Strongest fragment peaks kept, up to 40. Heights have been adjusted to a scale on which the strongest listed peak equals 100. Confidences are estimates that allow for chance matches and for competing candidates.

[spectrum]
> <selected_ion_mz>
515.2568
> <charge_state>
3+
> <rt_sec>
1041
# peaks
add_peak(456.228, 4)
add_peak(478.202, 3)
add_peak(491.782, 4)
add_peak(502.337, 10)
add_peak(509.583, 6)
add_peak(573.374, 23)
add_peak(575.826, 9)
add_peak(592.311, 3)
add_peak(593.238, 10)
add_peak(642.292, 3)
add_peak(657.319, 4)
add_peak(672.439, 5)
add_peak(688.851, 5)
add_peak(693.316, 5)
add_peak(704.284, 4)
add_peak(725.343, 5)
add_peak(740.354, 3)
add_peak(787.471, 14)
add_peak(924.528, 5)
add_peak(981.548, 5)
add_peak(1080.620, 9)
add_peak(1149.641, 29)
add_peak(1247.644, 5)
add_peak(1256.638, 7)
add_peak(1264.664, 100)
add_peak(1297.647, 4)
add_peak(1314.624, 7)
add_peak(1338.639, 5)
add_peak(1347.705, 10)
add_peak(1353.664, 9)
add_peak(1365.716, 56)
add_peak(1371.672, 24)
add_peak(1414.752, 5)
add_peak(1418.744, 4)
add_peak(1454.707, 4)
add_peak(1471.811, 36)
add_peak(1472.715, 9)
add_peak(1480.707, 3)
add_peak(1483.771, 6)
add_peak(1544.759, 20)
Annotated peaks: no assignments
Candidate: no peptide assigned

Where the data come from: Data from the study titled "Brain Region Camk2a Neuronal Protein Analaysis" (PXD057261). Organism: Mus musculus. Camk2a+ excitatory neurons in mice were labelled in vivo with a cell-type-specific BONCAT tool (mutant PheRS expressed under Camk2a-Cre), brain regions were dissected, and labelled nascent proteins were enriched and analysed by LC-MS. These runs compare cortex from a BONCAT transgenic mouse with a wild-type background control to identify labelled neuronal proteins. For digestion, trypsin was used. Instrument: timsTOF Pro.